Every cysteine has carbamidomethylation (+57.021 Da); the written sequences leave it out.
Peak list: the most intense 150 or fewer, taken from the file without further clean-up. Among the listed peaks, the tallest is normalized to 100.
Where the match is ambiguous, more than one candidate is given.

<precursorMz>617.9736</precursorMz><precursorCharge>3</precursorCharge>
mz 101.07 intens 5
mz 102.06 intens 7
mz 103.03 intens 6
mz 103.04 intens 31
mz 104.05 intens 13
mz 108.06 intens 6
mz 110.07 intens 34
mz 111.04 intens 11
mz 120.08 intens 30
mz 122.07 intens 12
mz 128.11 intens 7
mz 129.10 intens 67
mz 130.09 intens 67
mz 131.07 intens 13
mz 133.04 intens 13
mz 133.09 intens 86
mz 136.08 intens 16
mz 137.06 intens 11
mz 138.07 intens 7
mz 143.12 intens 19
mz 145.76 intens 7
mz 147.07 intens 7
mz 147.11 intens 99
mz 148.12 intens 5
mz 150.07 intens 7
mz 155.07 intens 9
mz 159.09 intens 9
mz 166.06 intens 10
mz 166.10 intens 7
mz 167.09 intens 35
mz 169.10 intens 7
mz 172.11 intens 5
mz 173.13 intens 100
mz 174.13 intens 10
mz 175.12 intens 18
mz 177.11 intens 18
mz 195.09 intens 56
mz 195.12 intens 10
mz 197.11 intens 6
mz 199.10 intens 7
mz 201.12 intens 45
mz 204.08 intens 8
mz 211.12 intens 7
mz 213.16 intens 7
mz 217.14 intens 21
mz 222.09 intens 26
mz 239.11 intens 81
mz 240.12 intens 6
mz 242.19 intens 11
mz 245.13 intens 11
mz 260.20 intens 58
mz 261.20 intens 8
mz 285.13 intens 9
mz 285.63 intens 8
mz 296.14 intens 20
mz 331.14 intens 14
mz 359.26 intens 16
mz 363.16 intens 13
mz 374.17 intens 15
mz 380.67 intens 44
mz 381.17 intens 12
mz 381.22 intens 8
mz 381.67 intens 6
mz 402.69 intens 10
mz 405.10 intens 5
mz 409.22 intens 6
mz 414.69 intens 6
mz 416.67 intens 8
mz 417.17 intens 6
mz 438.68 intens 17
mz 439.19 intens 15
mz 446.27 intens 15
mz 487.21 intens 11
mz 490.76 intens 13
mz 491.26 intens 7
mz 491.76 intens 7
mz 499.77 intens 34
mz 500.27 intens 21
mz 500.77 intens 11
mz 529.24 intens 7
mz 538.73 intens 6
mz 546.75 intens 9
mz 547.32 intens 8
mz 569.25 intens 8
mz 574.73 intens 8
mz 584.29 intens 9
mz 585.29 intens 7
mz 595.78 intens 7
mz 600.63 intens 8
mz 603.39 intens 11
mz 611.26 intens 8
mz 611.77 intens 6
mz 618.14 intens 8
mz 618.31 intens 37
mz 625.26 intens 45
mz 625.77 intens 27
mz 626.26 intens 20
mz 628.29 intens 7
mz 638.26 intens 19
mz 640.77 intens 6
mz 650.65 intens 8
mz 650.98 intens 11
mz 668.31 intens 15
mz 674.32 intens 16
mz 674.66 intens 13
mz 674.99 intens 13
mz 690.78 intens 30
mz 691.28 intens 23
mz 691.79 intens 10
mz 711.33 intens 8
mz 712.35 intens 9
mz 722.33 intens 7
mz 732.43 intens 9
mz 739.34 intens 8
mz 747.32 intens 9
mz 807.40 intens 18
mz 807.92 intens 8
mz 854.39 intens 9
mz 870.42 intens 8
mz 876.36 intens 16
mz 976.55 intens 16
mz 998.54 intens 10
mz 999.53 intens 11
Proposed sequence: THGICVADPFEMIVLK with a sodium ion in place of a proton (+21.982 Da); the site is not settled - 90%
Neutral mass: 1850.899 Da
Ions assigned: y1 147.11; y2 260.20; y3 359.26; y5 603.39; y6 732.43; y8 976.55; y14 2+ 807.40; b2 239.11; b3 296.14; b4 409.22; b5 569.25; b5 2+ 285.13; b6 668.31; b7 739.34; b8 876.36; b8 2+ 438.68; b9 2+ 487.21; b11 2+ 625.26; b12 2+ 690.78; b13 2+ 747.32; y1-H2O 129.10; y1-NH3 130.09; y2-H2O 242.19; y10-NH3 2+ 584.29; a2 211.12; a4 381.22; GIC internal 331.14; PFE internal 374.17; immonium E 102.06; immonium M 104.05; immonium H 110.07; immonium F 120.08; immonium C(cam) 133.04; y1 13C 148.12; b2 13C 240.12; y2 13C 261.20; b8 2+ 13C 439.19; b11 2+ 13C 625.77; b11 2+ 13C2 626.26; b12 2+ 13C 691.28; b12 2+ 13C2 691.79

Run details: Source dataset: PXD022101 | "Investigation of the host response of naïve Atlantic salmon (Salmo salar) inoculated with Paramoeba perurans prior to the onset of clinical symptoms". Species of origin: Salmo salar. Experimental condition: material: blood serum. The proteins had been digested by trypsin. Instrument = Q Exactive; fragmentation = HCD.